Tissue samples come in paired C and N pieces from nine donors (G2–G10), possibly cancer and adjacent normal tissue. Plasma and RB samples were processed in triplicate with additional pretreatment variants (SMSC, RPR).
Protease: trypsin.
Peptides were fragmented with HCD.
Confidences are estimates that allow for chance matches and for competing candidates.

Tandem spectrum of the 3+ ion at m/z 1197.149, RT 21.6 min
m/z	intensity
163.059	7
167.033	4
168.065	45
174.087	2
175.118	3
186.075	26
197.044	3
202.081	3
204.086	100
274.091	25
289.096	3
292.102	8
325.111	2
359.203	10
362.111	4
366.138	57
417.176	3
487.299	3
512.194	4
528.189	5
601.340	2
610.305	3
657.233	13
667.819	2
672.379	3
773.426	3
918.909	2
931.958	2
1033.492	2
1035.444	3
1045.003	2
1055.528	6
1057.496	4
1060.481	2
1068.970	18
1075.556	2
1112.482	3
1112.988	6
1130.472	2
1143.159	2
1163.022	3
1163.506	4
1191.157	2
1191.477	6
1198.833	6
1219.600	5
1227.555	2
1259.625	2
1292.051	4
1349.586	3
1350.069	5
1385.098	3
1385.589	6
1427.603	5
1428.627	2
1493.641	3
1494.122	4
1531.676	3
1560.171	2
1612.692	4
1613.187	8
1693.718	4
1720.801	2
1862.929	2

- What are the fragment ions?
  {"y(20)++": 1068.970, "y(3)": 359.203, "y(21)++ isotope": 1112.988, "y(26)++ isotope": 1385.589, "precursor-NH3+++": 1191.477, "y(12)": 1219.600, "b(3)": 362.111, "y(24)++": 1292.051, "y(1)": 175.118, "b(2)": 202.081, "y(21)++": 1112.482, "y(25)++": 1349.586, "y(7)": 773.426, "y(26)++": 1385.098, "y(4)": 487.299, "y(6)": 672.379, "y(12)++": 610.305, "y(22)++": 1163.022, "y(23)++": 1227.555, "y(10)": 1075.556, "a(2)": 174.087, "y(13)++": 667.819, "precursor-H2O+++": 1191.157, "y(5)": 601.340, "y(20)-NH3++": 1060.481, "y(16)": 1720.801}

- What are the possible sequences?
  NSC(cam)QDSEADEETSPGFDEQEDGSSSQTANKPSR, probability 99%

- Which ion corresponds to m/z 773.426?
  Ion y(7) is the peak at m/z 773.426: the last 7 residues (TANKPSR), charge 1+.

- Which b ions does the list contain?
  b2 and b3.

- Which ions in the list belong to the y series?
  y1, y3, y4, y5, y6, y7, y10, y12, y13, y16, y20, y21, y22, y23, y24, y25 and y26.

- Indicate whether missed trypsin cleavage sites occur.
  No.